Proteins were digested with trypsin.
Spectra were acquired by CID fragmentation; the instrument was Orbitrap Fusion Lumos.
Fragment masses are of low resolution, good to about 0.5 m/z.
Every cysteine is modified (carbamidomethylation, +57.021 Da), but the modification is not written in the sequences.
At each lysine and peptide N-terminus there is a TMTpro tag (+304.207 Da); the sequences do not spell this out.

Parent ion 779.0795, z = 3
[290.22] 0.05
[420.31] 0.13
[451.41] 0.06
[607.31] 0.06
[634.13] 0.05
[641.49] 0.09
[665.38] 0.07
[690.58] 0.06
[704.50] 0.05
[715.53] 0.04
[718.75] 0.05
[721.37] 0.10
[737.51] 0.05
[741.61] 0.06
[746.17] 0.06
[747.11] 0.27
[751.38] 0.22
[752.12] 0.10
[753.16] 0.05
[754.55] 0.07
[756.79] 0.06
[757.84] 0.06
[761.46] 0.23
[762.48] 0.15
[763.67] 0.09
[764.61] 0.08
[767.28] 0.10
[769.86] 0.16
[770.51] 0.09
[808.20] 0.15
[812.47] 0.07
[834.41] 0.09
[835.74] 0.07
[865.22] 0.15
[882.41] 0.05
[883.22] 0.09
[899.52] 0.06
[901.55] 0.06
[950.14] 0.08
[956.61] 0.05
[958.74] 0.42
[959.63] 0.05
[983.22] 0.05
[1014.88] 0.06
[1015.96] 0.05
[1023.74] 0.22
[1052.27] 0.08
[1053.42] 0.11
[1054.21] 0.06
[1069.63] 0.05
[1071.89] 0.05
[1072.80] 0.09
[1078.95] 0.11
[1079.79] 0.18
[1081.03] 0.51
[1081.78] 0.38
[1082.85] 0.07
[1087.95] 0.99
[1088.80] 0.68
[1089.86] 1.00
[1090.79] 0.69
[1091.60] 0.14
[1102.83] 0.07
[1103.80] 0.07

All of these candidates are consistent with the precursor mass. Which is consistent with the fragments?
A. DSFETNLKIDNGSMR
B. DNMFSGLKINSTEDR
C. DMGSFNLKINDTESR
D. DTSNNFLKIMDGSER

B: DNMFSGLKINSTEDR. Matched b and y ions stand at 4 for A, 22 for B, 14 for C and 5 for D.

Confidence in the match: high, 99%
Annotated peaks: 290.22 -> y2; 420.31 -> b1; 607.31 -> y5; 665.38 -> b3; 690.58 -> y9++; 721.37 -> y6; 751.38 -> b8++; 808.20 -> b9++; 812.47 -> b4; 834.41 -> y7; 865.22 -> b10++; 882.41 -> b5-NH3; 901.55 -> y13++; 956.61 -> b6; 958.74 -> y14++; 1023.74 -> b13++; 1069.63 -> b7; 1081.03 -> b14++